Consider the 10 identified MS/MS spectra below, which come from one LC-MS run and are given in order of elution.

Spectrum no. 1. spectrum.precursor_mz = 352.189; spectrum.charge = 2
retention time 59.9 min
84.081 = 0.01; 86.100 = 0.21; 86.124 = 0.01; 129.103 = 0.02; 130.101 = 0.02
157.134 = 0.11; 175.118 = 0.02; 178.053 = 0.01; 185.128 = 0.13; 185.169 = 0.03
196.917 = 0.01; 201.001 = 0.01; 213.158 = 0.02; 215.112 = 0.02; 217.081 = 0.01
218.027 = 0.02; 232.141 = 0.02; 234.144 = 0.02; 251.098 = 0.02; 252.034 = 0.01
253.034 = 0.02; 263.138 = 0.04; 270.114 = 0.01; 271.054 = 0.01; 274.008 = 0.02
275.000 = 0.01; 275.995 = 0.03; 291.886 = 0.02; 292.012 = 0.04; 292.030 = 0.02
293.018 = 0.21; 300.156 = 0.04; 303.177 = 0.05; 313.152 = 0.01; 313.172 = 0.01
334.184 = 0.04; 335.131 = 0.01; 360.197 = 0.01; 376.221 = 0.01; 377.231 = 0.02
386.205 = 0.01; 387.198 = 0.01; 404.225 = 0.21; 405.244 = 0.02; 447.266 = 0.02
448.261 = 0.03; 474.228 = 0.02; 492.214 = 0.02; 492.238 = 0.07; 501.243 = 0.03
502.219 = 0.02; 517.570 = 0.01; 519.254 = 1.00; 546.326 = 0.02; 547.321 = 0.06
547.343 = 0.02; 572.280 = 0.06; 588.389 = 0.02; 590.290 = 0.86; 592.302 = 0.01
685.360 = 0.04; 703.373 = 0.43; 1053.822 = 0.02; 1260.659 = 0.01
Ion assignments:
ion	m/z
y5+	519.254
y6+	590.290
prec+	703.373
y4+	404.225
b2+	185.128
a2+	157.134
y6-H2O+	572.280
y3+	303.177
b3+	300.156
y5-H2O+	501.243
y5-NH3+	502.219
y2+	232.141
y1+	175.118
y2-NH3+	215.112
y4-NH3+	387.198
int DT	217.081
Candidate: IADTAGR 0.99
PTMs: none
Monoisotopic mass: 702.3661 Da
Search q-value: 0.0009
Measured neutral mass: 702.363 Da

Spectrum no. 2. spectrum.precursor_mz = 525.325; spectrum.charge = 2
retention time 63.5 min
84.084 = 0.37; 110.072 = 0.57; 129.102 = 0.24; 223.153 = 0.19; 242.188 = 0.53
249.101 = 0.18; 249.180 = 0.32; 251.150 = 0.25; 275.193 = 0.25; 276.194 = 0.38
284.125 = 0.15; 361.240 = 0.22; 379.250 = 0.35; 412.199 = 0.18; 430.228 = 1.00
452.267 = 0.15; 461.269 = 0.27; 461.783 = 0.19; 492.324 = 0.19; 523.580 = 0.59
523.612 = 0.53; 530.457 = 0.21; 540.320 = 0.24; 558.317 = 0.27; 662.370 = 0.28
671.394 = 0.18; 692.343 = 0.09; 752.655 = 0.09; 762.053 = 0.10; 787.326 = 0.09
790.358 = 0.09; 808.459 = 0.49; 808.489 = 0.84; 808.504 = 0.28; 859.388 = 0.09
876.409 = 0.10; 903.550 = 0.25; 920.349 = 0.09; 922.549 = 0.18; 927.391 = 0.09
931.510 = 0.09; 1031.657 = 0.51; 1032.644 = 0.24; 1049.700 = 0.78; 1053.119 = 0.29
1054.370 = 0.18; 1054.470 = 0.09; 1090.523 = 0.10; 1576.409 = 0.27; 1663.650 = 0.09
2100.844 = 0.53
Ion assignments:
ion	m/z
y4+	430.228
imm(H)	110.072
b2+	242.188
y7+	808.459
b3+	379.250
y5+	558.317
y8++	461.269
b8+	903.550
y1-H2O+	129.102
y5-H2O+	540.320
b3-H2O+	361.240
b4+	492.324
y4-H2O+	412.199
y6+	671.394
b8++	452.267
int PGE	284.125
Candidate: KLHLKPGEK 0.99
PTMs: none
Monoisotopic mass: 1048.6393 Da
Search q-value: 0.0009
Measured neutral mass: 1048.635 Da

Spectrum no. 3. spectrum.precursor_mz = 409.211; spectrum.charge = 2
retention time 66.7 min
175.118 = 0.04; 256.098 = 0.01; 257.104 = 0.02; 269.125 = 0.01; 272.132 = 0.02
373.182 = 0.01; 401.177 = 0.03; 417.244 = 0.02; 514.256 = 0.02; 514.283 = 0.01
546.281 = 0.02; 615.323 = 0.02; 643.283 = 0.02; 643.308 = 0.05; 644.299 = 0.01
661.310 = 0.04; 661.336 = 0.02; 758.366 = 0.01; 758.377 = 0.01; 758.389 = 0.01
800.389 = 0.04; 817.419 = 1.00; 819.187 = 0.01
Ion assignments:
ion	m/z
prec+	817.419
b6+	643.308
y1+	175.118
y3-NH3+	401.177
y4+	546.281
b3+	272.132
b5+	514.256
y5+	661.336
y5-NH3+	644.299
Candidate: VGDKNER 0.90
PTMs: none
Monoisotopic mass: 816.4090 Da
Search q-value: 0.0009
Measured neutral mass: 816.407 Da

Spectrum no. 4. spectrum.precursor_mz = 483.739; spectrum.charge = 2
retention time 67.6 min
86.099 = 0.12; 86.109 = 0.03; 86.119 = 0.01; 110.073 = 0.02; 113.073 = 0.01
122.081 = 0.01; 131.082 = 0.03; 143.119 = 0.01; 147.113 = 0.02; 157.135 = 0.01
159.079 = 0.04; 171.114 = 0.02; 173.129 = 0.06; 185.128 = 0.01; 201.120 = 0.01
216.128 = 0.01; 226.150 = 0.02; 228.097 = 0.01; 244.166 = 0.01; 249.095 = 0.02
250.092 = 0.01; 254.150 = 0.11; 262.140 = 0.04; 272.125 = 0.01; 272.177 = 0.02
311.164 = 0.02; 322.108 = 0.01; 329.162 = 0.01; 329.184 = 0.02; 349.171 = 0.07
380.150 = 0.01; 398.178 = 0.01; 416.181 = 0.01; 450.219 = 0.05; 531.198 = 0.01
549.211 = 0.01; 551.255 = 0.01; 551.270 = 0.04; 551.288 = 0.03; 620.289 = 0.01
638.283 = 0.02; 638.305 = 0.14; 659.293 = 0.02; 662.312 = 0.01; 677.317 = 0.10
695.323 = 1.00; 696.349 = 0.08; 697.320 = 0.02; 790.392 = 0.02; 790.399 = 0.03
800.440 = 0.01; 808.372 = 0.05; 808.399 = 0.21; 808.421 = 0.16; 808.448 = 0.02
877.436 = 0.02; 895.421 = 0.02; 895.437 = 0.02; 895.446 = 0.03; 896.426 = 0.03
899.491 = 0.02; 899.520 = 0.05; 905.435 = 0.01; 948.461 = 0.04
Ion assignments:
ion	m/z
y7+	695.323
y8+	808.399
y6+	638.305
imm(L/I)	86.099
b3-H2O+	254.150
y7-H2O+	677.317
y3+	349.171
int SI-CO	173.129
y4+	450.219
b2+	159.079
y5+	551.270
y2+	262.140
a2+	131.082
y8-H2O+	790.392
y9+	895.437
b4+	329.184
y1+	147.113
int IG	171.114
y9-H2O+	877.436
int SI	201.120
y6-H2O+	620.289
int IG-CO	143.119
a3+	244.166
Candidate: ASIGSTTSDK 0.99
PTMs: none
Monoisotopic mass: 965.4666 Da
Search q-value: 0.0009
Measured neutral mass: 965.463 Da

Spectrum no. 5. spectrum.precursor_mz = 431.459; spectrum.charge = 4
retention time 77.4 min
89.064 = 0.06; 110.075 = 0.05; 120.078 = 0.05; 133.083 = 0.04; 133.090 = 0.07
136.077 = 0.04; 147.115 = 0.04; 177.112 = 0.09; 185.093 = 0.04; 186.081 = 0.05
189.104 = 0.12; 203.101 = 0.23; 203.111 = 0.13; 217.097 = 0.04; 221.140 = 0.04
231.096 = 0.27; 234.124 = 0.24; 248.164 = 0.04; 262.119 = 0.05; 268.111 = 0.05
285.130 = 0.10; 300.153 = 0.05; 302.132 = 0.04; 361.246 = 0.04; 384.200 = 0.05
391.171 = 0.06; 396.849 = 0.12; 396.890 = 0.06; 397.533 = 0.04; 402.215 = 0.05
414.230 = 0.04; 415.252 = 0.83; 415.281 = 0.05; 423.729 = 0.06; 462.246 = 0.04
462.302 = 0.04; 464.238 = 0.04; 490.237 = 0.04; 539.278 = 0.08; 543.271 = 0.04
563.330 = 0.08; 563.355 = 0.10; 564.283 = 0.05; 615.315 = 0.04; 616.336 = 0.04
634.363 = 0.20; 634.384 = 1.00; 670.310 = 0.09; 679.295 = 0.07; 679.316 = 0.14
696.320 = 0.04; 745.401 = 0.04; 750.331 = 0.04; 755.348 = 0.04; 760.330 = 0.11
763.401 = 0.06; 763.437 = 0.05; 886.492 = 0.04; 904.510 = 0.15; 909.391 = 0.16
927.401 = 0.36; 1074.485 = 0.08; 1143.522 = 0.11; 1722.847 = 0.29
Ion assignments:
ion	m/z
b4+	490.237
b10++	543.271
a4+	462.246
y1+	147.115
imm(Y)	136.077
b7+	755.348
Candidate: ERGFHGAKSDDNYVK 0.90
PTMs: none
Monoisotopic mass: 1721.8121 Da
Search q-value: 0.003
Measured neutral mass: 1721.807 Da

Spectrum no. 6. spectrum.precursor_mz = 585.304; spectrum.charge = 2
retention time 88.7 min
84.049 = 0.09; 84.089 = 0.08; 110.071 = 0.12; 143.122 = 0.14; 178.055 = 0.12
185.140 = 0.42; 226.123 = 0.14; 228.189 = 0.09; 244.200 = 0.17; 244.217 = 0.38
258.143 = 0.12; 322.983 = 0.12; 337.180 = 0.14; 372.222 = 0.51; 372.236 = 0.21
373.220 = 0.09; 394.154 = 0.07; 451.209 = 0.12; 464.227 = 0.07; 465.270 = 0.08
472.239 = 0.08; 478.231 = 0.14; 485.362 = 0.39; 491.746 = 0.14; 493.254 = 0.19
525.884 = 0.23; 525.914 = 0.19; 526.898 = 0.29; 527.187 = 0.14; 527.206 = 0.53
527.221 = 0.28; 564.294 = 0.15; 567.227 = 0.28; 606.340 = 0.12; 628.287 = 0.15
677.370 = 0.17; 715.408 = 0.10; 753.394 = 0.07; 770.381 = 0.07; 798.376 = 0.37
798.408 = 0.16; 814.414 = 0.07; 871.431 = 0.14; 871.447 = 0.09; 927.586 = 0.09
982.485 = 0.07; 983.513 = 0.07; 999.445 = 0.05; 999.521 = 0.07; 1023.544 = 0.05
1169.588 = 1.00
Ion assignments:
ion	m/z
y3+	372.222
b8+	798.376
b5+	493.254
y6+	677.370
b6+	564.294
a2+	143.122
y9-NH3++	491.746
y5+	606.340
imm(H)	110.071
y2-NH3+	258.143
y3+ isotope	373.220
y8+	871.447
y7+	814.414
y9-NH3+	982.485
y9+	999.521
b10+	1023.544
Candidate: GIQGHAAYPQK 0.99
PTMs: none
Monoisotopic mass: 1168.5989 Da
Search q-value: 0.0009
Measured neutral mass: 1168.593 Da

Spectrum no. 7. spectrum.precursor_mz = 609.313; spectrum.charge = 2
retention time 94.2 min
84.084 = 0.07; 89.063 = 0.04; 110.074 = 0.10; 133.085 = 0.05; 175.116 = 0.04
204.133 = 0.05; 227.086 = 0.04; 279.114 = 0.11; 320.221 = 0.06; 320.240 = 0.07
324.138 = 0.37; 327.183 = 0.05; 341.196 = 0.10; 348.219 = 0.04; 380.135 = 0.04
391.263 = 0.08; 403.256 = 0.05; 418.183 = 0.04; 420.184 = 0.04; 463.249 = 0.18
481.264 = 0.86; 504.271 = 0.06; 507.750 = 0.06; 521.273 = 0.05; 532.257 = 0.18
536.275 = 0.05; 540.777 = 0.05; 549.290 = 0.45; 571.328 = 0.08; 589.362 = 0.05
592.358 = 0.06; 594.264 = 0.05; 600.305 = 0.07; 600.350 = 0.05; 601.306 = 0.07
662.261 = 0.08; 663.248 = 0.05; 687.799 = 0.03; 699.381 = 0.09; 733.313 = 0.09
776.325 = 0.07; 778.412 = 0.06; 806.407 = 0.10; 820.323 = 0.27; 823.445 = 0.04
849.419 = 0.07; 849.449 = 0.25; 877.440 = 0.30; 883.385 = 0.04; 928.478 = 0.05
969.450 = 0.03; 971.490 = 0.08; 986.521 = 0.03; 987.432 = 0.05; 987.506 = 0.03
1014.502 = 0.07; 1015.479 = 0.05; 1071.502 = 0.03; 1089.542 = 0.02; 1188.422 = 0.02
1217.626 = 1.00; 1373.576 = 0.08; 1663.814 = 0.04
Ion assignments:
ion	m/z
prec+	1217.626
b8+	877.440
a8+	849.449
y3+	341.196
b7+	806.407
imm(H)	110.074
b5-H2O+	571.328
imm(K-NH3)	84.084
b9+	1014.502
prec-H2O++	600.305
a7+	778.412
b9++	507.750
b10++	536.275
y2+	204.133
b3+	403.256
b5+	589.362
b10+	1071.502
Candidate: RVFSVC[Carbamidomethyl]GAHGK 0.90
PTMs: carbamidomethylation on C6
Monoisotopic mass: 1216.6135 Da
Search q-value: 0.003
Measured neutral mass: 1216.611 Da

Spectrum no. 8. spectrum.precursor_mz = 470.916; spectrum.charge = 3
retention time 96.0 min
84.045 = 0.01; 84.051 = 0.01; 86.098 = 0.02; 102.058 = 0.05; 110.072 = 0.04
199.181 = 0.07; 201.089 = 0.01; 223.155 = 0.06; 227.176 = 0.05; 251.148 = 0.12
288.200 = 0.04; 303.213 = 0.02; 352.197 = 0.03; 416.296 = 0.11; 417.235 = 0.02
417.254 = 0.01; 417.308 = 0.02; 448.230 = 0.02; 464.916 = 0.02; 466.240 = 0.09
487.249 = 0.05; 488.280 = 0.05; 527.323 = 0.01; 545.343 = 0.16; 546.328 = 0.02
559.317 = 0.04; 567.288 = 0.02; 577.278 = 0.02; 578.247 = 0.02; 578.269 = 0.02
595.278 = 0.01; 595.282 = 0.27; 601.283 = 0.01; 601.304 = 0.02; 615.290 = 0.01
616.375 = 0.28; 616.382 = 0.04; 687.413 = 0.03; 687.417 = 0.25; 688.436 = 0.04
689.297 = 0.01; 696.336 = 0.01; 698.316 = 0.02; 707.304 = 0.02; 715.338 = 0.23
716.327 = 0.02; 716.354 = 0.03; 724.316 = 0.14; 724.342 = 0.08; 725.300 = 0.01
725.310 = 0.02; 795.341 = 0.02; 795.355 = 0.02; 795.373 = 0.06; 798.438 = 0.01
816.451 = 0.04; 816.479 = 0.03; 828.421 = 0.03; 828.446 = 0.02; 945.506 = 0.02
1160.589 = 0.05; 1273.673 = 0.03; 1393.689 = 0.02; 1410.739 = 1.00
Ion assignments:
ion	m/z
prec+	1410.739
y5+	616.375
b5+	595.282
y6+	687.417
y4+	545.343
b6+	724.316
b2+	251.148
y3+	416.296
b4+	466.240
a2+	223.155
imm(E)	102.058
y10+	1160.589
imm(H)	110.072
y7+	816.451
b3+	352.197
y11+	1273.673
b4-H2O+	448.230
b6-NH3+	707.304
prec-H2O+++	464.916
y2+	303.213
a5+	567.288
imm(L/I)	86.098
b5-H2O+	577.278
y8+	945.506
b5-NH3+	578.247
b7+	795.355
b6+ isotope	725.310
imm(E-H2O)	84.045
y7-H2O+	798.438
a6+	696.336
y4-H2O+	527.323
int EA	201.089
Candidate: HLTNEEAAEIRK 0.99
PTMs: none
Monoisotopic mass: 1409.7263 Da
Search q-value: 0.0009
Measured neutral mass: 1409.726 Da

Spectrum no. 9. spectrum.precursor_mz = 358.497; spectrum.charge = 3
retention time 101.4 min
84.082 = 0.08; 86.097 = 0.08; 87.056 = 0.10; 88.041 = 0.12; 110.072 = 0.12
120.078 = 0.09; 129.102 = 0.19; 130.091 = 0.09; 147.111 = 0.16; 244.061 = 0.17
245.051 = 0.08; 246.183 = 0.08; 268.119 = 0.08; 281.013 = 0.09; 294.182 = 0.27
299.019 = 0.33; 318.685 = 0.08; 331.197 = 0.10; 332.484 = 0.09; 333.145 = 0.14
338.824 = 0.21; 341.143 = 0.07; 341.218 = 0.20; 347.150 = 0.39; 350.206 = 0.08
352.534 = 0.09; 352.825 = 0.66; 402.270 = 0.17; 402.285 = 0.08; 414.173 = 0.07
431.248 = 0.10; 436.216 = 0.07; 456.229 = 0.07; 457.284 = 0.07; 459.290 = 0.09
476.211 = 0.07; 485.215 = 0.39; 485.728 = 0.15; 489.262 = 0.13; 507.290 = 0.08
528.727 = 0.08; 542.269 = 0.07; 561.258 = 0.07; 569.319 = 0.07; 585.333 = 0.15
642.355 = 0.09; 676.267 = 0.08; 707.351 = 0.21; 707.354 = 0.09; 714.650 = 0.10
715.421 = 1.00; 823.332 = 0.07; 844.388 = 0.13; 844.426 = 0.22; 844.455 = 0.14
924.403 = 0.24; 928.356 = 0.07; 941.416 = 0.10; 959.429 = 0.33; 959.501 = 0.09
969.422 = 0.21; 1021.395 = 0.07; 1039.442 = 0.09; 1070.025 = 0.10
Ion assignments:
ion	m/z
prec-NH3+++	352.825
y7+	959.429
y2+	294.182
y6+	844.426
y5+	707.351
y1-H2O+	129.102
y1+	147.111
imm(D)	88.041
imm(H)	110.072
y7-H2O+	941.416
y3+	431.248
a1+	87.056
imm(F)	120.078
y1-NH3+	130.091
imm(K-NH3)	84.082
int HFE	414.173
y4-H2O+	542.269
Candidate: NDHFEHFK 0.99
PTMs: none
Monoisotopic mass: 1072.4726 Da
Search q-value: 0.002
Measured neutral mass: 1072.469 Da

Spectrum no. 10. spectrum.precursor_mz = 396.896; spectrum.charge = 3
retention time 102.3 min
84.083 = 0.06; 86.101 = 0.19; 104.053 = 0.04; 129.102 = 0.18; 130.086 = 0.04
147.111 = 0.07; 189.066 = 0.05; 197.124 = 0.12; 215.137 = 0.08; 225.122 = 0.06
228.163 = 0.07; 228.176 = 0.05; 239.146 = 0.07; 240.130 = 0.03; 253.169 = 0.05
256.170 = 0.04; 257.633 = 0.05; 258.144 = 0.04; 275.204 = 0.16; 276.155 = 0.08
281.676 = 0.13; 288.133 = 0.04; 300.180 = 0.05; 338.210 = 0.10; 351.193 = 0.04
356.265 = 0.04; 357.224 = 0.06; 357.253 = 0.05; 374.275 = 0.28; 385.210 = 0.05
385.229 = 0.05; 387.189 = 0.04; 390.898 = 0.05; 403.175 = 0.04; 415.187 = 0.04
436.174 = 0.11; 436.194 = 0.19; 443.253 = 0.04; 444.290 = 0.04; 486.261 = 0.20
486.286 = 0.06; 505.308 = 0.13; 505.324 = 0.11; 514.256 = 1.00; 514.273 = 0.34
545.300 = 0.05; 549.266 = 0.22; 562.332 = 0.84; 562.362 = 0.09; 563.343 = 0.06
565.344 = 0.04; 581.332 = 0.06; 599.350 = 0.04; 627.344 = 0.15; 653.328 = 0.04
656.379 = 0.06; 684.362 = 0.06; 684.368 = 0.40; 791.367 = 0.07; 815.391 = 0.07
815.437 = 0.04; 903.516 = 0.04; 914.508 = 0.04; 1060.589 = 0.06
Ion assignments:
ion	m/z
b4+	514.256
y5+	562.332
b6+	684.368
y3+	374.275
a4+	486.261
y1-H2O+	129.102
y2+	275.204
b5+	627.344
y5++	281.676
y4+	505.324
y6++	338.210
y1+	147.111
b2-NH3+	239.146
b7+	815.391
y5+ isotope	563.343
imm(K-NH3)	84.083
a3+	357.224
a6+	656.379
y3-NH3+	357.253
int GM	189.066
b3+	385.229
prec-H2O+++	390.898
a2+	228.176
y4++	253.169
b4++	257.633
y9++	545.300
imm(M)	104.053
y1-NH3+	130.086
int GMV	288.133
int REE	415.187
b8+	914.508
y3-H2O+	356.265
a5+	599.350
b2+	256.170
Candidate: VREELGMVKK 0.99
PTMs: none
Monoisotopic mass: 1187.6696 Da
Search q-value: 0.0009
Measured neutral mass: 1187.666 Da

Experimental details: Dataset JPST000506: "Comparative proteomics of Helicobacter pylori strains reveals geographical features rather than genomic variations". Sample details: organism: Helicobacter pylori. enzyme=trypsin.